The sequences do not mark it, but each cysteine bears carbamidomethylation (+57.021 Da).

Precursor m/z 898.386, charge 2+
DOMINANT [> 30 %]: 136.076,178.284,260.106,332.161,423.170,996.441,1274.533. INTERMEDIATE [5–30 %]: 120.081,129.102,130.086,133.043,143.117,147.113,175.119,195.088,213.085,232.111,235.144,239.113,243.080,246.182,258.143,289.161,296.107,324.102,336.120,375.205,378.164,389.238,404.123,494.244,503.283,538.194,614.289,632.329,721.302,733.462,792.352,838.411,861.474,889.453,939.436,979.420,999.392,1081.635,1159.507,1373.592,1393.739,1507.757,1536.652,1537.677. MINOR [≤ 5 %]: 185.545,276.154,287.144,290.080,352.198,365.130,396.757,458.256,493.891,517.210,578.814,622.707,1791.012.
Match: VCYVDYGFCENIEK (prob. 99%)
Elemental formula: C79H114N18O26S2; Calculated monoisotopic mass: 1794.7593 Da; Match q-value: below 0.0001; Organism: Mus musculus; Precursor neutral mass: 1794.757 Da; Order not fixed by the main ion series: V1-C2
Fragment ions: 260.106 -> b2 | 423.170 -> b3 | 996.441 -> y8 | 1274.533 -> y10 | 136.076 -> imm(Y) | 1159.507 -> y9 | 296.107 -> int(CY-CO) | 1536.652 -> y12 | 1373.592 -> y11 | 129.102 -> y1-H2O | 503.283 -> y4 | 232.111 -> a2 | 792.352 -> y6 | 324.102 -> int(CY) | 939.436 -> y7 | 147.113 -> y1 | 538.194 -> int(CYVD) | 378.164 -> int(YVD) | 404.123 -> int(CEN) | 632.329 -> y5 | 258.143 -> y2-H2O | 336.120 -> int(DYG) | 389.238 -> y3 | 120.081 -> imm(F) | 133.043 -> imm(C(cam)) | 130.086 -> y1-NH3 | 979.420 -> y8-NH3 | 290.080 -> int(CE) | 517.210 -> int(CENI) | 276.154 -> y2 | 365.130 -> int(GFC)

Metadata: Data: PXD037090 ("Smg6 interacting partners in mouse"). The sample comes from Mus musculus. Conditions of this sample: material: chromatoid body from testis; genotype: control (Smg6 floxed, Ngn3-Cre negative); extract: DDX4 immunoprecipitation (chromatoid body isolation). enzyme=trypsin. The measurements used LTQ Orbitrap Elite as the mass spectrometer and HCD for fragmentation.